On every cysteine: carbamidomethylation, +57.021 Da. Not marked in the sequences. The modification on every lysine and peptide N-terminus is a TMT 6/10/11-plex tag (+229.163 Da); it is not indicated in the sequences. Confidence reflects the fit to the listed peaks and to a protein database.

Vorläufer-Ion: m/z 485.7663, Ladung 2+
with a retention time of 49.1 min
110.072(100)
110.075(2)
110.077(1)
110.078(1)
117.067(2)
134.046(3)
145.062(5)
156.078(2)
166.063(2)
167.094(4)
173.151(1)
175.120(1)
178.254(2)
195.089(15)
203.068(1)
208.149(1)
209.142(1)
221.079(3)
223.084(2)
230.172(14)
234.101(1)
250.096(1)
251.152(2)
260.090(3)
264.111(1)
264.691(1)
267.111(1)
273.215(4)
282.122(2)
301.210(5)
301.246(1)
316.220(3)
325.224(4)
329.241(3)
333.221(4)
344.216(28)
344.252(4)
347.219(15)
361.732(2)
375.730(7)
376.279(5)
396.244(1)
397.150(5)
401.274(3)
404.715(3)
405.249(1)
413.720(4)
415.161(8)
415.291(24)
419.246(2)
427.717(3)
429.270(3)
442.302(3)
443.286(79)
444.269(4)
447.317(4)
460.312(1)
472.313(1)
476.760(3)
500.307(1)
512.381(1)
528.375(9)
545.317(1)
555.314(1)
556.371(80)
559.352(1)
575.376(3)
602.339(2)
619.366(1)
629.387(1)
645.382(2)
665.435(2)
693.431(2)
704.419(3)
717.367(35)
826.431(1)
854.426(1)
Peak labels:
134.046 y1+
221.079 y2+
415.161 y4+
344.216 b1+
443.286 b2+
556.371 b3+
693.431 b4+
347.219 b4++
375.730 b5++
419.246 b6++
203.068 y2-H2O+
260.090 y3-H2O+
397.150 y4-H2O+
316.220 a1+
415.291 a2+
528.375 a3+
665.435 a4+
476.760 precursor-H2O++
117.067 internal GS-CO
145.062 internal GS
167.094 internal HG-CO
195.089 internal HG
251.152 internal IH
264.111 internal HGS-H2O
282.122 internal HGS
110.072 Imm-H
230.172 tag ion
Leading candidate: NVIHGSD (95%)
Mods: only the fixed ones; Elemental formula: C38[13C]4H68N11[15N]O14; Monoisotopic mass: 969.5082 Da; Error: +10.1 ppm; Backbone bonds with an ion: 6 of 6; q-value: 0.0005; From protein: Nucleoside diphosphate kinase (ndk, B8FZD1)

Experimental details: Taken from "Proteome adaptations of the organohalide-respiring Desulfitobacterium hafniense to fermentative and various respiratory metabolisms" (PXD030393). Source organism: Desulfitobacterium hafniense DCB-2. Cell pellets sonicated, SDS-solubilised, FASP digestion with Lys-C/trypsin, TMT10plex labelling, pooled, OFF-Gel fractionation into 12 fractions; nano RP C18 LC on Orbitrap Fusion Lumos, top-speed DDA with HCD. Peptides were generated by digestion with trypsin. How were the spectra acquired? On Orbitrap Fusion Lumos, using HCD.